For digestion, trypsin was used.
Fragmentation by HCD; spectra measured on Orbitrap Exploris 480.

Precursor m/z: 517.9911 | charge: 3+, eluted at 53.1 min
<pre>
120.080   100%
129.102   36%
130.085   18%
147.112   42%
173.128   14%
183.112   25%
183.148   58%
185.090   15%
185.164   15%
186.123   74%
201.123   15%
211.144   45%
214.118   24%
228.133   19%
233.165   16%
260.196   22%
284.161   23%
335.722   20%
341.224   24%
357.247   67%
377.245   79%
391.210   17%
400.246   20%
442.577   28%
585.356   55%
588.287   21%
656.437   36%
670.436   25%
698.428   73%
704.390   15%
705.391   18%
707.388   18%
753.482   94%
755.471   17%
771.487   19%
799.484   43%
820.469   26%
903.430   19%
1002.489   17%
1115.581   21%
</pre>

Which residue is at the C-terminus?
K, that is, lysine.

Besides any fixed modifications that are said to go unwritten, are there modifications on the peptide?
No modification to report.

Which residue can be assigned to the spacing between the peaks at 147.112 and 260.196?
The spacing comes out at 113.084. That corresponds to leucine or isoleucine (L/I), residue mass 113.084.

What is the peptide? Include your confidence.
#1 ALRPFLTPSVLPLK [99%]

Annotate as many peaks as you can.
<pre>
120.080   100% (immonium F)
129.102   36% (y1-H2O)
130.085   18% (y1-NH3)
147.112   42% (y1)
173.128   14% (?)
183.112   25% (?)
183.148   58% (internal LP-CO)
185.090   15% (internal PS)
185.164   15% (?)
186.123   74% (?)
201.123   15% (?)
211.144   45% (internal LP)
214.118   24% (?)
228.133   19% (?)
233.165   16% (?)
260.196   22% (y2)
284.161   23% (internal PSV)
335.722   20% (?)
341.224   24% (b3)
357.247   67% (y3)
377.245   79% (y7(2+))
391.210   17% (?)
400.246   20% (b7(2+))
442.577   28% (?)
585.356   55% (b5)
588.287   21% (?)
656.437   36% (y6)
670.436   25% (a6)
698.428   73% (b6)
704.390   15% (?)
705.391   18% (?)
707.388   18% (?)
753.482   94% (y7)
755.471   17% (?)
771.487   19% (a7)
799.484   43% (b7)
820.469   26% (?)
903.430   19% (?)
1002.489   17% (?)
1115.581   21% (?)
</pre>

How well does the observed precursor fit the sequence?
The expected m/z is 517.9922, making the error -2.2 ppm.

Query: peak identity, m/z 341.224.
The signal at m/z 341.224 corresponds to b3, namely the first 3 residues (ALR), charge 1+.

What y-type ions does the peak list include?
y1, y2, y3, y6 and y7.

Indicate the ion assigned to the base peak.
m/z 120.080, ion immonium F, the immonium ion of phenylalanine.